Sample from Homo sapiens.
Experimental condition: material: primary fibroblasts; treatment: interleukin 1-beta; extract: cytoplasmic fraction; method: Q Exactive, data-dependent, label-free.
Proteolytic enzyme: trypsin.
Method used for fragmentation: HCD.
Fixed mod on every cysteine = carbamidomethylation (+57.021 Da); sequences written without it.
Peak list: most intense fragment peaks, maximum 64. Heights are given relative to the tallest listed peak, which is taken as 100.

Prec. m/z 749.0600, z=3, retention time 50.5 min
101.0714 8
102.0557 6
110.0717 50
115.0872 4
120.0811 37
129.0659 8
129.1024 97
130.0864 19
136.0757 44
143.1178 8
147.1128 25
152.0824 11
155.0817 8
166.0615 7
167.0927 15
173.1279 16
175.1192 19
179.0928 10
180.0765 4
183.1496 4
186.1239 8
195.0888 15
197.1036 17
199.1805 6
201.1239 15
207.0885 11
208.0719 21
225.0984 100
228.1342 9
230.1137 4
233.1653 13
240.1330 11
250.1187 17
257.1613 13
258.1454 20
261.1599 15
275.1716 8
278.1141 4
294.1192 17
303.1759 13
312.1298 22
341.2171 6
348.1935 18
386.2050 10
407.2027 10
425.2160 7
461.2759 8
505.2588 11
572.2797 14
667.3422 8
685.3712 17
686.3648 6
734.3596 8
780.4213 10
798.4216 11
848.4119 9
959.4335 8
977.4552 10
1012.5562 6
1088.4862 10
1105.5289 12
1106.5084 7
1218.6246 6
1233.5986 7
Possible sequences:
* SHSIFLINVKQENTQTEQK with an M+1 precursor | 85%
* something unlisted | 15%
Modifications: none
Calculated mass: 2243.1546 Da
Share of listed intensity explained: 70%
Protein: Kinesin-1 heavy chain (KIF5B, P33176)
Protein positions: 204-222
Precursor neutral mass: 2244.158 Da (M+1 peak)
Order not fixed by the main ion series: S1-H2, I7-V9, T14-Q15, T16-E17
Peak identities:
101.0714 8 immonium Q
102.0557 6 immonium E
110.0717 50 immonium H
115.0872 4 ?
120.0811 37 immonium F
129.0659 8 ?
129.1024 97 y1-H2O
130.0864 19 y1-NH3
136.0757 44 ?
143.1178 8 ?
147.1128 25 y1
152.0824 11 ?
155.0817 8 ?
166.0615 7 ?
167.0927 15 ?
173.1279 16 int. SI-CO
175.1192 19 ?
179.0928 10 ?
180.0765 4 ?
183.1496 4 ?
186.1239 8 ?
195.0888 15 ?
197.1036 17 a2
199.1805 6 ?
201.1239 15 int. SI
207.0885 11 b2-H2O
208.0719 21 ?
225.0984 100 b2
228.1342 9 int. IN
230.1137 4 int. TQ
233.1653 13 int. IF-CO
240.1330 11 ?
250.1187 17 ?
257.1613 13 y2-H2O
258.1454 20 y2-NH3
261.1599 15 int. IF
275.1716 8 y2
278.1141 4 ?
294.1192 17 b3-H2O
303.1759 13 ?
312.1298 22 b3
341.2171 6 int. LIN
348.1935 18 int. SIF
386.2050 10 y3-H2O
407.2027 10 b4-H2O
425.2160 7 b4
461.2759 8 int. SIFL
505.2588 11 y4
572.2797 14 b5
667.3422 8 ?
685.3712 17 b6
686.3648 6 ?
734.3596 8 y6
780.4213 10 ?
798.4216 11 ?
848.4119 9 y7
959.4335 8 y8-H2O
977.4552 10 y8
1012.5562 6 ?
1088.4862 10 y9-NH3
1105.5289 12 y9
1106.5084 7 ?
1218.6246 6 ?
1233.5986 7 y10